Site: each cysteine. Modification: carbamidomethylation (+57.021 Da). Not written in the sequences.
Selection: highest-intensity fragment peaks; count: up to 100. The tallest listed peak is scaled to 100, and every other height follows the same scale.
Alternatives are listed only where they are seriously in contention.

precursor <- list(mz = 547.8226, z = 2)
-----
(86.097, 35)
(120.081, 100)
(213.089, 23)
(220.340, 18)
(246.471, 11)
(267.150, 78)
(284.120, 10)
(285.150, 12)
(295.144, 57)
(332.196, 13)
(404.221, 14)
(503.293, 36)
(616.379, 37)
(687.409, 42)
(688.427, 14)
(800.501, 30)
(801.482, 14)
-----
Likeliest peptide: FFLAIVTAGR - confident, 99%
Calculated monoisotopic mass: 1093.6284 Da | Explained intensity: 81% | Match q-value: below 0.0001 | Source protein: Penicillin-binding protein 2a (pbp2a, Q8DNB6) | Position in protein: 146-155 | Order not shown by the fragments: T7-R10
Peak assignments:
* 86.10 = imm(L/I)
* 120.08 = imm(F)
* 267.15 = a2
* 295.14 = b2
* 332.20 = internal FLA
* 404.22 = y4
* 503.29 = y5
* 616.38 = y6
* 687.41 = y7
* 800.50 = y8

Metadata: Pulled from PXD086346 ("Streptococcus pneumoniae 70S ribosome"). Sample origin: Streptococcus pneumoniae TIGR4. The study checks for ribosomal protein bL27 and its N-terminal processing in purified 70S ribosomes of Streptococcus pneumoniae. Ribosomes from wild-type TIGR4 are compared with those from a TIGR4 mutant lacking the Prp protease, one run each. Sample details: strain: TIGR4; material: purified 70S ribosome; genotype: wild type; extract: in-gel trypsin digest, three gel slices. Cleavage enzyme: trypsin. Mass spectrometer: Q Exactive HF.